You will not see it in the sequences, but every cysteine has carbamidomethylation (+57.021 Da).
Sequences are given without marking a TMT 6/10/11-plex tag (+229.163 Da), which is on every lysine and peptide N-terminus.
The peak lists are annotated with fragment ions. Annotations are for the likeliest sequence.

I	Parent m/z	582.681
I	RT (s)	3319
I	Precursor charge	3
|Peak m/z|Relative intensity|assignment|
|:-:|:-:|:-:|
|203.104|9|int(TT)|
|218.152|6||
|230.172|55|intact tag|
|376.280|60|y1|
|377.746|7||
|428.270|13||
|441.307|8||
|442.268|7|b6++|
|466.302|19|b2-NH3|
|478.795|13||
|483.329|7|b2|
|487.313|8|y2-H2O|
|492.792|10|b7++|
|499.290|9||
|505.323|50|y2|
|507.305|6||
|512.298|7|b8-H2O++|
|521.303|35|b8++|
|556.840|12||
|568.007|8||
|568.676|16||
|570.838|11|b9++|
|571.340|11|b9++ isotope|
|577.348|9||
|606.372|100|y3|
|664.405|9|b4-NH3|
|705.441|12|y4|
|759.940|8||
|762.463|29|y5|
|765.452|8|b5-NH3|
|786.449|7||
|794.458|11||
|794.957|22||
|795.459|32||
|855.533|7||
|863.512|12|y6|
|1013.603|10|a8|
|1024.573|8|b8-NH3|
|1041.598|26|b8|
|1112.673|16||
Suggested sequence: PRPTTTTGVTEK
Confidence: 99%
Modifications: only the fixed ones
Formula: C70[13C]8H134N18[15N]2O24
Share of listed intensity explained: 70%
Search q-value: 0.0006
Source protein: Ribonucleoside-diphosphate reductase (Dhaf_0267, B8G0R6)
Position in protein: 980-991
Organism: Desulfitobacterium hafniense
Precursor neutral mass: 1745.021 Da
Residues whose order the peaks leave open: P1-R2, P3-T6

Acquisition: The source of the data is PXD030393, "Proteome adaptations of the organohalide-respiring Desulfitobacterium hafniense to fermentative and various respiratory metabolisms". Organism: Desulfitobacterium hafniense DCB-2. Sample conditions: strain: DCB-2; material: cells; extract: OFF-Gel peptide fraction; fraction: 12. Protein digestion was performed with trypsin. Instrument and fragmentation method: Orbitrap Fusion Lumos, HCD.